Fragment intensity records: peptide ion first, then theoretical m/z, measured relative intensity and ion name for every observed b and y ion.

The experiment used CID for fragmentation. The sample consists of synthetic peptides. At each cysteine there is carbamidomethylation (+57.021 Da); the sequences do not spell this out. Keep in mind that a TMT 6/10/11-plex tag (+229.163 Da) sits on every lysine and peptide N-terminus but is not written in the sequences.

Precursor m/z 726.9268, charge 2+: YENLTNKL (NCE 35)
(393.2336 16) (b1)
(489.3598 13) (y2)
(522.2761 39) (b2)
(530.8137 1) (y7++)
(603.4027 20) (y3)
(636.3190 30) (b3)
(661.3795 100) (b7++)
(704.4504 65) (y4)
(749.4031 21) (b4)
(817.5345 16) (y5)
(850.4508 13) (b5)
(931.5774 47) (y6)
(964.4937 12) (b6)
(1060.6200 34) (y7)

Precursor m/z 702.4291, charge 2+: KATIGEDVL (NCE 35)
(436.8021 4) (b4++)
(465.3128 2) (b5++)
(529.8342 8) (b6++)
(587.4281 100) (b1)
(636.8818 33) (b8++)
(658.4652 1) (b2)
(759.5129 1) (b3)
(872.5970 1) (b4)

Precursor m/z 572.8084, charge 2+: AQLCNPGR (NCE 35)
(175.1190 18) (y1)
(232.1404 3) (y2)
(301.2073 18) (b1)
(302.1370 4) (y5++)
(329.1932 25) (y3)
(422.7083 3) (y7++)
(429.2659 35) (b2)
(443.2361 15) (y4)
(542.3500 61) (b3)
(603.2668 29) (y5)
(702.3806 34) (b4)
(716.3508 27) (y6)
(816.4235 100) (b5)
(844.4094 41) (y7)
(913.4763 3) (b6)
(970.4977 30) (b7)

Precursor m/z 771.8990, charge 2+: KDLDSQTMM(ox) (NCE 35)
(465.7867 86) (b4++)
(573.3320 21) (b6++)
(587.4281 7) (b1)
(613.2320 7) (y5)
(623.8558 86) (b7++)
(689.3760 100) (b8++)
(702.4550 36) (b2)
(841.3430 7) (y7)
(930.5660 50) (b4)
(1145.6566 14) (b6)
(1246.7043 7) (b7)

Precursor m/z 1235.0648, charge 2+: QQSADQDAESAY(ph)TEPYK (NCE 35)
(358.2288 4) (b1)
(376.2757 11) (y1)
(486.2874 9) (b2)
(539.3391 3) (y2)
(573.3194 7) (b3)
(636.3918 88) (y3)
(644.3565 7) (b4)
(759.3834 78) (b5)
(765.4344 9) (y4)
(866.4821 16) (y5)
(887.4420 13) (b6)
(1002.4690 100) (b7)
(1056.4540 2) (y16++)
(1073.5061 14) (b8)
(1109.5117 16) (y6)
(1180.5488 12) (y7)
(1202.5487 46) (b9)
(1267.5809 31) (y8)
(1289.5807 8) (b10)
(1360.6178 13) (b11)
(1396.6235 3) (y9)
(1467.6606 59) (y10)
(1582.6875 7) (y11)
(1603.6475 8) (b12)
(1704.6952 3) (b13)
(1710.7461 2) (y12)
(1825.7731 5) (y13)
(1833.7378 31) (b14)
(1896.8102 3) (y14)
(1983.8422 5) (y15)

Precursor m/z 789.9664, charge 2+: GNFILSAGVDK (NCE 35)
(287.1917 3) (b1)
(376.2757 88) (y1)
(401.2346 12) (b2)
(491.3027 17) (y2)
(548.3030 39) (b3)
(590.3711 6) (y3)
(646.8742 3) (y10++)
(647.3926 38) (y4)
(661.3871 59) (b4)
(718.4297 28) (y5)
(774.4711 56) (b5)
(805.4617 49) (y6)
(861.5032 27) (b6)
(918.5458 58) (y7)
(932.5403 21) (b7)
(989.5618 15) (b8)
(1031.6299 26) (y8)
(1088.6301 19) (b9)
(1178.6982 11) (y9)
(1203.6571 100) (b10)
(1292.7412 4) (y10)

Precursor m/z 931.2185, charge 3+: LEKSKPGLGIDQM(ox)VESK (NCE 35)
(463.3078 9) (y2)
(637.4260 36) (b5++)
(759.9054 9) (y12++)
(771.0051 18) (b8++)
(799.5159 9) (b9++)
(856.0579 18) (b10++)
(913.5714 100) (b11++)
(966.5128 27) (y6)
(977.6006 18) (b12++)
(1100.6526 9) (b14++)
(1165.1738 18) (b15++)
(1273.8447 9) (b5)
(1518.8035 9) (y12)

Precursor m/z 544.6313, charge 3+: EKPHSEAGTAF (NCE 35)
(166.0863 9) (y1)
(237.1234 9) (y2)
(359.2128 7) (b1)
(407.2654 2) (b3++)
(466.2296 61) (y5)
(475.7948 20) (b4++)
(519.3109 9) (b5++)
(583.8322 18) (b6++)
(619.3507 25) (b7++)
(647.8615 25) (b8++)
(682.3043 2) (y7)
(698.3853 64) (b9++)
(733.9038 100) (b10++)

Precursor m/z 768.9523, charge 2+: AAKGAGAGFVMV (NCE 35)
(301.2073 1) (b1)
(457.7948 3) (b6++)
(493.3134 7) (b7++)
(521.8241 21) (b8++)
(595.3583 57) (b9++)
(623.3221 1) (y6)
(644.8925 100) (b10++)
(710.4128 49) (b11++)
(729.5023 2) (b3)
(786.5238 1) (b4)
(857.5609 3) (b5)
(914.5824 1) (b6)
(985.6195 2) (b7)
(1042.6410 2) (b8)
(1189.7094 3) (b9)
(1236.6971 1) (y11)
(1288.7778 2) (b10)

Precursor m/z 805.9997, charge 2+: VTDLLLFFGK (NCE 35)
(329.2386 8) (b1)
(376.2757 24) (y1)
(420.7627 1) (y5++)
(430.2863 8) (b2)
(433.2972 34) (y2)
(477.3047 1) (y6++)
(533.8467 1) (y7++)
(545.3132 100) (b3)
(580.3656 40) (y3)
(591.3602 3) (y8++)
(641.8840 24) (y9++)
(658.3973 30) (b4)
(727.4340 69) (y4)
(771.4814 49) (b5)
(840.5181 38) (y5)
(884.5654 55) (b6)
(953.6022 19) (y6)
(1031.6338 27) (b7)
(1066.6863 66) (y7)
(1178.7023 15) (b8)
(1181.7131 10) (y8)
(1235.7238 9) (b9)
(1282.7609 20) (y9)

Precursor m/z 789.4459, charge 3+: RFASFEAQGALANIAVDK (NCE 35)
(376.2757 19) (y1)
(484.2636 6) (b6++)
(491.3027 17) (y2)
(519.7822 3) (b7++)
(583.8114 8) (b8++)
(590.3711 27) (y3)
(604.3768 2) (b3)
(612.3221 14) (b9++)
(647.8407 43) (b10++)
(661.4082 61) (y4)
(704.3828 35) (b11++)
(739.9013 56) (b12++)
(774.4922 14) (y5)
(796.9228 35) (b13++)
(838.4773 1) (b5)
(853.4648 100) (b14++)
(888.5352 59) (y6)
(938.5176 28) (b16++)
(959.5723 16) (y7)
(967.5199 4) (b6)
(996.0310 19) (b17++)
(1038.5570 2) (b7)
(1072.6564 5) (y8)
(1143.6935 1) (y9)
(1166.6156 3) (b8)
(1200.7150 3) (y10)
(1294.6742 4) (b10)
(1407.7582 2) (b11)
(1478.7953 2) (b12)

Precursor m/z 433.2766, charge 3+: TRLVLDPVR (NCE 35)
(175.1190 6) (y1)
(244.1631 2) (b2++)
(350.2394 1) (b4++)
(371.2401 37) (y3)
(406.7814 2) (b5++)
(464.2949 100) (b6++)
(486.2671 2) (y4)
(512.8213 7) (b7++)
(562.3555 12) (b8++)
(599.3511 2) (y5)

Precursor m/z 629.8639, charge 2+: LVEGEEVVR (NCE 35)
(274.1874 3) (y2)
(316.1741 3) (y5++)
(343.2543 40) (b1)
(373.2558 31) (y3)
(442.3227 29) (b2)
(502.2984 55) (y4)
(571.3653 60) (b3)
(688.3624 70) (y6)
(757.4293 65) (b5)
(817.4050 40) (y7)
(886.4719 100) (b6)
(916.4734 82) (y8)
(985.5403 70) (b7)
(1084.6088 45) (b8)